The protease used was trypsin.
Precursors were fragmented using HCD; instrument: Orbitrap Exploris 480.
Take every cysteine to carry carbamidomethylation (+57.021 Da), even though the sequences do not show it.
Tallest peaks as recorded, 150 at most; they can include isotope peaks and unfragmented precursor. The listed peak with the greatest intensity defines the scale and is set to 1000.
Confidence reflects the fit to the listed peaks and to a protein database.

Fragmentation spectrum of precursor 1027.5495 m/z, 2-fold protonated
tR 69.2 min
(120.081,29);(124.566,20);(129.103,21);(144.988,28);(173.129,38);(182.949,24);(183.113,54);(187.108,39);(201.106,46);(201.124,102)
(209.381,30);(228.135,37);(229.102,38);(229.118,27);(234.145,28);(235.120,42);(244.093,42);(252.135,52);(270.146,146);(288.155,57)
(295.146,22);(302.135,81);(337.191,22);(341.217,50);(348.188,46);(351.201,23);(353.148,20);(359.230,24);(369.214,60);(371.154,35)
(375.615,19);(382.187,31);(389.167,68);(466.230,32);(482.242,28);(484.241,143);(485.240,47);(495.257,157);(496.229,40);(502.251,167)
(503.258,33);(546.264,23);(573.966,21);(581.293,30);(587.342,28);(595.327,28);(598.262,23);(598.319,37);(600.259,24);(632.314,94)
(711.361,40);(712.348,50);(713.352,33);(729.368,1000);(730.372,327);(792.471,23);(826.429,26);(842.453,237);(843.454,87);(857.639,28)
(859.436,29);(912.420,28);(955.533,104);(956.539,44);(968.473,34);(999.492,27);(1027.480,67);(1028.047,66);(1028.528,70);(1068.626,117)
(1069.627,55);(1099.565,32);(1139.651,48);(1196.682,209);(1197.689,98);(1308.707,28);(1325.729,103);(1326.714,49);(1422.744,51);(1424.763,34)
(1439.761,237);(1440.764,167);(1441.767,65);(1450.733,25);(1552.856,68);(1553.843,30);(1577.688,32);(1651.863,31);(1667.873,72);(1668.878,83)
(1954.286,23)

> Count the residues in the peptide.
19 residues in total.

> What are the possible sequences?
LSSVDINEGALLLPHFNSK
Estimated confidence: almost certain

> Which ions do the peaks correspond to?
120.081  F immonium
129.103  y1-18
173.129  a2
183.113  b2-18
187.108  internal SV
201.124  b2
228.135  internal IN
229.118  internal DI
234.145  y2
235.120  internal PH
244.093  internal NE
270.146  b3-18
288.155  b3
302.135  internal SVD
348.188  y3
369.214  b4-18
382.187  internal PHF
389.167  internal SSVD
484.241  b5-18
485.240  b5-18 M+1
495.257  y4
496.229  internal PHFN
502.251  b5
503.258  b5 M+1
632.314  y5
711.361  b7-18
712.348  b7-17
713.352  b7-17 M+1
729.368  b7
730.372  b7 M+1
842.453  y7
843.454  y7 M+1
955.533  y8
956.539  y8 M+1
968.473  b10-18
1068.626  y9
1069.627  y9 M+1
1099.565  b11
1139.651  y10
1196.682  y11
1197.689  y11 M+1
1308.707  b13-17
1325.729  b13
1422.744  y13-17
1439.761  y13
1440.764  y13 M+1
1441.767  y13 M+2
1552.856  y14
1667.873  y15
1668.878  y15 M+1

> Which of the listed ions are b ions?
b2, b3, b5, b7, b11 and b13.